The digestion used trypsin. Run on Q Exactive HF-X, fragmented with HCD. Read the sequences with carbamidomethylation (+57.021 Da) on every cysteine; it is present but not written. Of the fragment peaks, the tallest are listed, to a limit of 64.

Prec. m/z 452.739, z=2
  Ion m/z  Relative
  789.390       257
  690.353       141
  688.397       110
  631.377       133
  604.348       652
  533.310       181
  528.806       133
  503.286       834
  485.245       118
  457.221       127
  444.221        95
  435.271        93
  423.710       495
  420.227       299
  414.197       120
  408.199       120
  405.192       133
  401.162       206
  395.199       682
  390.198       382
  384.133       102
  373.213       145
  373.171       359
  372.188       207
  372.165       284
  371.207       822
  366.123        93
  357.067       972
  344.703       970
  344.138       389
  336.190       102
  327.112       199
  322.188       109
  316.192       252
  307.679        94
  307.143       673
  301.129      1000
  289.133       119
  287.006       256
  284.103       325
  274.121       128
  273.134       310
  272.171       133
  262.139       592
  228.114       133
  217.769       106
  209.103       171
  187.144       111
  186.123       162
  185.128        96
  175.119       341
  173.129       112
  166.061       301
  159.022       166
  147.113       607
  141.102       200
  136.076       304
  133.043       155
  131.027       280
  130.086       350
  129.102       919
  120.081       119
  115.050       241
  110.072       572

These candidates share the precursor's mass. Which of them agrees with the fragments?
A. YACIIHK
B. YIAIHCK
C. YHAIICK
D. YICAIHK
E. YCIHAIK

Chosen: C (YHAIICK). Matched b and y ions by option: 2 for A, 3 for B, 9 for C, 2 for D and 2 for E.

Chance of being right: 99%
Marked peaks: 147.113 y1, 307.143 y2, 420.227 y3, 533.310 y4, 604.348 y5, 371.207 y6^2, 301.129 b2, 372.165 b3, 485.245 b4, 129.102 y1-H2O, 130.086 y1-NH3, 289.133 y2-H2O, 273.134 a2, 444.221 precursor-NH3^2, 322.188 internal-HAI, 435.271 internal-HAII, 110.072 imm H, 133.043 imm C(cam), 136.076 imm Y